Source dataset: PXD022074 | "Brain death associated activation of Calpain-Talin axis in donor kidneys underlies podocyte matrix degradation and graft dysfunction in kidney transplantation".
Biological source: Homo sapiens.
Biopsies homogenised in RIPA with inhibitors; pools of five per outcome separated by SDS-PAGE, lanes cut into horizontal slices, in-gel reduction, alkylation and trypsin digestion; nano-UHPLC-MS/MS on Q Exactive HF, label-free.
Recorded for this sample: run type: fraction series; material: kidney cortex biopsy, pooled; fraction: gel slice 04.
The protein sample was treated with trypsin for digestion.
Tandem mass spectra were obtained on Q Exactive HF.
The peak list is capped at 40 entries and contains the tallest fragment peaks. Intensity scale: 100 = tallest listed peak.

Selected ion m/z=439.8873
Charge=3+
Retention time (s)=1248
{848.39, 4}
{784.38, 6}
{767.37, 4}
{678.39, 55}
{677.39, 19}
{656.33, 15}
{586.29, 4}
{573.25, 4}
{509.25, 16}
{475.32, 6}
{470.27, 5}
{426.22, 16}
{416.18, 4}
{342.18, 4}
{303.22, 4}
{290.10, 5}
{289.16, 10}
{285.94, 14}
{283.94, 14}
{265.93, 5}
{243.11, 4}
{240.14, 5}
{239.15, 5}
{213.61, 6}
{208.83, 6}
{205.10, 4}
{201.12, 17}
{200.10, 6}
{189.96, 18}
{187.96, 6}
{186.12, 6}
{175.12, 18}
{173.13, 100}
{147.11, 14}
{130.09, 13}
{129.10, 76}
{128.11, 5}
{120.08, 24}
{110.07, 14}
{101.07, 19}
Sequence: KQNVQFM(ox)HNR (firm, 99%)
Formula: C55H88N20O16S | Monoisotopic mass: 1316.6408 Da | Share of listed intensity explained: 27% | Bonds covered: 5 of 9 | Protein: Ubiquitin carboxyl-terminal hydrolase 9X (USP9X, Q93008) | Precursor neutral mass: 1316.640 Da
Assigned peaks:
175.12  y1 +R
289.16  y2 +N
426.22  y3 +H
213.61  y3++
573.25  y4 +M(ox)
848.39  y6 +QF
470.27  b4
205.10  y3-NH3++
509.25  y4-CH4SO
656.33  y5-CH4SO
784.38  y6-CH4SO
416.18  y6-NH3++
239.15  b2-H2O
240.14  b2-NH3
342.18  int(QNV)
101.07  imm(Q)
110.07  imm(H)